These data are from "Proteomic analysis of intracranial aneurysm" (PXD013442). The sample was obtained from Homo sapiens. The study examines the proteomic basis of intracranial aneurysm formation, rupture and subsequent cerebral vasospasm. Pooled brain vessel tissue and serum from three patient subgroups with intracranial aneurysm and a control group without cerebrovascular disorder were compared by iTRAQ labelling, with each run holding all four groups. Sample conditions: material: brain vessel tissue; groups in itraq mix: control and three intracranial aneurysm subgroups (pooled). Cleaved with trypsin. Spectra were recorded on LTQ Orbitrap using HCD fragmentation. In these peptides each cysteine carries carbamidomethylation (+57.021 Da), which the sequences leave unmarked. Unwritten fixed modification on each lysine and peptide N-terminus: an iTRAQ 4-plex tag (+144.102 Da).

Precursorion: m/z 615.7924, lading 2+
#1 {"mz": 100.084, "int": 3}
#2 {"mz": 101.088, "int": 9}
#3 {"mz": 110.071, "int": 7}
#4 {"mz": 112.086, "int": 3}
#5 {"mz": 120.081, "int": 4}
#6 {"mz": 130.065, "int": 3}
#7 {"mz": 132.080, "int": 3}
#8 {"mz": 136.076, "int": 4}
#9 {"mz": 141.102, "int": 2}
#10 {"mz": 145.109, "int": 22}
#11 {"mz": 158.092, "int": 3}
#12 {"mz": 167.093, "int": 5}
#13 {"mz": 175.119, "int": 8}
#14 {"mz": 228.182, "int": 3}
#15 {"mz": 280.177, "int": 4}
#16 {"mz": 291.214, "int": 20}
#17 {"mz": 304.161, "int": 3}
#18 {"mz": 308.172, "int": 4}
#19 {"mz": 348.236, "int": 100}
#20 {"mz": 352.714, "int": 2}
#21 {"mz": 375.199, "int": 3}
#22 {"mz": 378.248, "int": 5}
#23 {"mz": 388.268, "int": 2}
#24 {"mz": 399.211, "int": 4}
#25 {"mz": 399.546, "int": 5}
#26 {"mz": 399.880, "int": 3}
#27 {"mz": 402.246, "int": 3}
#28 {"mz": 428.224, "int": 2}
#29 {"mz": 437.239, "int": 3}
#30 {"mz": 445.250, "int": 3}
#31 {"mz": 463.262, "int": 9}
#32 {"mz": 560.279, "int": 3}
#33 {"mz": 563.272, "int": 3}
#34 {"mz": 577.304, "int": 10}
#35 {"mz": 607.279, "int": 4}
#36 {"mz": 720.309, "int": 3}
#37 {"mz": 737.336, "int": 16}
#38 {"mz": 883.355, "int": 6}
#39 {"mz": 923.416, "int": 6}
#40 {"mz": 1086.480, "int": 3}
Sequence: YWCNDGK
Reliability: secure, 99%
Modified residues: only the fixed ones
Formula: C49[13C]6H79N13[15N]2O15S
Monoisotopic mass: 1229.5743 Da
Precursor mass error: -3.3 ppm
Backbone bonds with an ion: 6 of 6
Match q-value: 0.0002
Protein: Lysozyme C (LYZ, P61626)
Measured neutral mass: 1229.570 Da
Residues whose order the peaks leave open: none
Matched peaks: immonium Y (136.076); cleaved tag (145.109); a1 (280.177); y1 (291.214); b1 (308.172); y2 (348.236); y3-H2O (445.250); y3 (463.262); y4-NH3 (560.279); y4 (577.304); parent-NH3²⁺ (607.279); y5-NH3 (720.309); y5 (737.336); b5 (883.355); y6 (923.416)